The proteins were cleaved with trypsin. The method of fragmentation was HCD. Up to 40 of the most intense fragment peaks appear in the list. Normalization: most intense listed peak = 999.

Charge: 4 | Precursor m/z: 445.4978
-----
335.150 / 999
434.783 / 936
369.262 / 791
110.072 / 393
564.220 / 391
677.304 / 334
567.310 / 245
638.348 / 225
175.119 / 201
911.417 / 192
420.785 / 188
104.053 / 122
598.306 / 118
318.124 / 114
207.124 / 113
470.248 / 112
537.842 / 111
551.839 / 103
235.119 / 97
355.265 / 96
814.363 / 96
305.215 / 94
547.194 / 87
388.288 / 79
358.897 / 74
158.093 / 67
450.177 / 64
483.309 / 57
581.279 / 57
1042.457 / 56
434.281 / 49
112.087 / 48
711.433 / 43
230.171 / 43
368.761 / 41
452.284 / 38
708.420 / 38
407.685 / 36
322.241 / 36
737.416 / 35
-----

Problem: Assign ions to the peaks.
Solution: 104.053 (imm(M)), 110.072 (imm(H)), 112.087 (imm(R-NH3)), 158.093 (y1-NH3), 175.119 (y1), 207.124 (internal-PH-CO), 235.119 (internal-PH), 305.215 (tag ion), 318.124 (y2-NH3), 335.150 (y2), 369.262 (b1++), 407.685 (y6++), 434.783 (b2++), 450.177 (y3), 483.309 (b3++), 547.194 (y4-NH3), 551.839 (b4++), 564.220 (y4), 677.304 (y5), 814.363 (y6), 911.417 (y7), 1042.457 (y8)

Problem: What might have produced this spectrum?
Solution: (tmtpro)-K(tmtpro)MPHINDC(cam)R, 0.99

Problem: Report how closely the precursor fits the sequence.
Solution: +2.5 ppm, based on a calculated m/z of 445.4967.

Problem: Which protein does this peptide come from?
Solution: Ribosomal biogenesis protein LAS1L (LAS1L, Q9Y4W2, Homo sapiens), residues 162 to 170.

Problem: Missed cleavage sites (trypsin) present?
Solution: Count: 1. Location: after K1.

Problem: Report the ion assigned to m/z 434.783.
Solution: For m/z 434.783, the assignment is b2++: the first 2 residues (KM), charge 2+.